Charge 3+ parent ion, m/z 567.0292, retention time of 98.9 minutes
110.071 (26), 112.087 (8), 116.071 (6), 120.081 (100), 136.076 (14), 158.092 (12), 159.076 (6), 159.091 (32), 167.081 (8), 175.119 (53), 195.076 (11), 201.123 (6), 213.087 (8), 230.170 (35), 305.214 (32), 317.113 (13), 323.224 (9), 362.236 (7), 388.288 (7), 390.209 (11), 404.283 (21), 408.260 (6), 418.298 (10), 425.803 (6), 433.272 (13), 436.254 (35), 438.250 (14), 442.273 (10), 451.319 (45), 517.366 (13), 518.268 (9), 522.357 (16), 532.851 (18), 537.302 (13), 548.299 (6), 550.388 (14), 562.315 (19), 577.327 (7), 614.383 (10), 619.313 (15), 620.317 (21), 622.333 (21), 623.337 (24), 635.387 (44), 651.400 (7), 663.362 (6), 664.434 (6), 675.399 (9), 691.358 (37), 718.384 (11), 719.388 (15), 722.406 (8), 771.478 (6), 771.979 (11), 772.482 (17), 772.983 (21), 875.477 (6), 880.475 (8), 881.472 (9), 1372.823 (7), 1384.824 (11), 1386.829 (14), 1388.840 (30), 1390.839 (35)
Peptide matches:
1) (+304.21)-LK(+304.21)VDYLIAR - high
Modified residues: a TMTpro tag on the N-terminus and a TMTpro tag on K2
Chemical formula: C67[13C]14H137N15[15N]4O19
Theoretical neutral mass: 1698.0689 Da
Explained intensity: 19%
Backbone bonds with an ion: 5 of 8
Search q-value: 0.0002
Protein's organism: Homo sapiens
Measured neutral mass: 1698.066 Da
Peak annotations: immonium R-NH3 (112.087), immonium Y (136.076), y1-NH3 (158.092), y1 (175.119), intact tag (305.214), b1 (418.298), b2 2+ (425.803), b4 2+ (532.851), b5 2+ (614.383), y5 (635.387)
Probably mixed in: (+304.21)-MWVTGVVTQGASR [z=3] - y4 (390.209), y5 (518.268), y6 (619.313), b2 (622.333), y7 (718.384)

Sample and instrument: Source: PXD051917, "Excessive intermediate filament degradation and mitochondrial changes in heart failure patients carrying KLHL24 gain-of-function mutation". The sample comes from Homo sapiens. The protein sample was treated with trypsin for digestion. Precursors were fragmented using HCD; instrument: Orbitrap Exploris 480.